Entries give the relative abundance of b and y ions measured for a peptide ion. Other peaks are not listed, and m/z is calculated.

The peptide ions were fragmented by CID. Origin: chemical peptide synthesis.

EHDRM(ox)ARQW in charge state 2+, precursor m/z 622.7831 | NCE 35
267.109 | 8 b2; 269.622 | 4 b4^2; 333.156 | 1 y2; 343.140 | 1 b5^2;
382.136 | 5 b3; 432.219 | 53 y6^2; 456.709 | 3 b7^2; 489.257 | 11 y3;
489.732 | 11 y7^2; 520.738 | 20 b8^2; 538.237 | 6 b4; 558.262 | 100 y8^2;
560.294 | 6 y4; 685.272 | 2 b5; 707.329 | 5 y5; 912.410 | 6 b7;
978.457 | 12 y7; 1040.469 | 2 b8

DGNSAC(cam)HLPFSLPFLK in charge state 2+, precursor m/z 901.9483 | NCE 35
260.197 | 2 y2; 287.099 | 1 b3; 374.131 | 1 b4; 407.265 | 2 y3;
428.174 | 1 b8^2; 445.168 | 2 b5; 476.701 | 1 b9^2; 504.318 | 41 y4;
531.323 | 1 y9^2; 550.235 | 1 b10^2; 593.751 | 1 b11^2; 599.853 | 2 y10^2;
605.198 | 2 b6; 617.402 | 5 y5; 650.293 | 1 b12^2; 679.868 | 5 y11^2;
698.819 | 2 b13^2; 704.434 | 8 y6; 715.387 | 5 y12^2; 742.257 | 17 b7;
758.903 | 6 y13^2; 772.354 | 3 b14^2; 815.924 | 5 y14^2; 828.896 | 5 b15^2;
844.435 | 50 y15^2; 851.503 | 3 y7; 855.341 | 72 b8; 948.555 | 100 y8;
952.394 | 2 b9; 1061.639 | 26 y9; 1099.463 | 8 b10; 1186.495 | 3 b11;
1198.698 | 20 y10; 1299.579 | 34 b12; 1358.729 | 12 y11; 1396.631 | 1 b13;
1429.766 | 3 y12; 1516.798 | 1 y13; 1543.700 | 6 b14; 1630.841 | 1 y14;
1656.784 | 6 b15

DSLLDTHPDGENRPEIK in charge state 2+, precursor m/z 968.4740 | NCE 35
316.150 | 1 b3; 389.239 | 1 y3; 429.234 | 3 b4; 440.214 | 1 b8^2;
486.292 | 6 y4; 526.238 | 1 b10^2; 529.267 | 1 y9^2; 544.261 | 2 b5;
577.794 | 5 y10^2; 590.759 | 1 b11^2; 642.393 | 2 y5; 645.309 | 5 b6;
646.323 | 6 y11^2; 696.847 | 47 y12^2; 725.831 | 2 b13^2; 754.360 | 22 y13^2;
756.436 | 17 y6; 774.358 | 2 b14^2; 782.368 | 26 b7; 810.902 | 8 y14^2;
838.879 | 31 b15^2; 867.444 | 6 y15^2; 879.421 | 6 b8; 885.479 | 5 y7;
895.421 | 33 b16^2; 910.961 | 64 y16^2; 942.500 | 64 y8; 994.448 | 33 b9;
1051.469 | 1 b10; 1057.527 | 4 y9; 1154.580 | 100 y10; 1180.512 | 13 b11;
1291.639 | 14 y11; 1294.555 | 3 b12; 1392.687 | 10 y12; 1450.656 | 8 b13;
1507.714 | 6 y13; 1547.708 | 1 b14; 1620.798 | 1 y14; 1676.751 | 3 b15;
1789.835 | 1 b16

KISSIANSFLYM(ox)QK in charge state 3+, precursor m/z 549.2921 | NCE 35
165.113 | 1 b3^2; 242.186 | 2 b2; 275.171 | 3 y2; 293.139 | 6 y4^2;
300.689 | 1 b6^2; 329.218 | 2 b3; 349.681 | 19 y5^2; 357.711 | 3 b7^2;
401.227 | 17 b8^2; 416.250 | 1 b4; 422.207 | 20 y3; 423.215 | 19 y6^2;
466.731 | 16 y7^2; 474.761 | 28 b9^2; 523.752 | 18 y8^2; 529.334 | 8 b5;
531.303 | 46 b10^2; 559.271 | 1 y9^2; 585.270 | 100 y4; 600.372 | 10 b6;
612.835 | 9 b11^2; 659.329 | 1 y11^2; 686.352 | 5 b12^2; 698.354 | 74 y5;
702.845 | 2 y12^2; 714.414 | 11 b7; 750.382 | 15 b13^2; 759.387 | 2 y13^2;
801.446 | 13 b8; 845.423 | 15 y6; 932.455 | 6 y7; 948.515 | 15 b9;
1046.498 | 1 y8; 1061.599 | 2 b10; 1117.535 | 1 y9